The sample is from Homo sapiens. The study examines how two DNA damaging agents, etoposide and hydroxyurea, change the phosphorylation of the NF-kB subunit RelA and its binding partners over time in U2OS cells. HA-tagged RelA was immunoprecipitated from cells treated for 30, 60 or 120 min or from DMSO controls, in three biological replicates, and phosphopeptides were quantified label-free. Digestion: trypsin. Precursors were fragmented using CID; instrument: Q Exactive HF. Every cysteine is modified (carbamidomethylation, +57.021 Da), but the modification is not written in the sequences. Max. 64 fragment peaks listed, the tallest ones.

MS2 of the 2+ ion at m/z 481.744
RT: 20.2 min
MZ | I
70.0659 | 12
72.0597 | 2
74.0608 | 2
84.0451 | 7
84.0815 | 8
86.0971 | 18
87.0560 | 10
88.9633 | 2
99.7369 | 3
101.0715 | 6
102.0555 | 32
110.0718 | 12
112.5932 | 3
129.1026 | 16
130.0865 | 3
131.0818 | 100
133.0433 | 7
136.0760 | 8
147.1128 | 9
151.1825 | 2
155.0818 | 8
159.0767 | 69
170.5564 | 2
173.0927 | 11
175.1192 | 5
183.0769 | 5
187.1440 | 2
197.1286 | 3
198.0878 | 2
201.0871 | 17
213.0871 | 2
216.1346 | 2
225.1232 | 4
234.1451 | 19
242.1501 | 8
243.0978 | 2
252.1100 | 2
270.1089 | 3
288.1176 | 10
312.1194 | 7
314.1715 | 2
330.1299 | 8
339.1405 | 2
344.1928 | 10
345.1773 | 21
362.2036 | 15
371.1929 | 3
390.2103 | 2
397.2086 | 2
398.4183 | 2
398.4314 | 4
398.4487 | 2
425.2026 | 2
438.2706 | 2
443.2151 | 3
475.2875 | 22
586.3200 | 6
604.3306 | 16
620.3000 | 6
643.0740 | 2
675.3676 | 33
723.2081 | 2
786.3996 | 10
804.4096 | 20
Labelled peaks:
| m/z | ion |
|---|---|
| 147.1128 | y1 +K |
| 234.1451 | y2 +S |
| 362.2036 | y3 +Q |
| 475.2875 | y4 +L |
| 604.3306 | y5 +E |
| 675.3676 | y6 +A |
| 804.4096 | y7 +E |
| 159.0767 | b2 +SA |
| 288.1176 | b3 +E |
| 129.1026 | y1-H2O |
| 130.0865 | y1-NH3 |
| 216.1346 | y2-H2O |
| 344.1928 | y3-H2O |
| 345.1773 | y3-NH3 |
| 586.3200 | y5-H2O |
| 786.3996 | y7-H2O |
| 270.1089 | b3-H2O |
| 131.0818 | a2 |
| 173.0927 | AE-CO internal |
| 183.0769 | AE-H2O internal |
| 201.0871 | AE internal |
| 242.1501 | LQ internal |
| 312.1194 | EAE-H2O internal |
| 314.1715 | AEL internal |
| 330.1299 | EAE internal |
| 371.1929 | ELQ internal |
| 443.2151 | EAEL internal |
| 84.0451 | immonium E-H2O |
| 84.0815 | immonium K-NH3 |
| 86.0971 | immonium L/I |
| 101.0715 | immonium Q |
| 102.0555 | immonium E |
Assignment: SAEAELQSK, 0.99
Modified residues: none
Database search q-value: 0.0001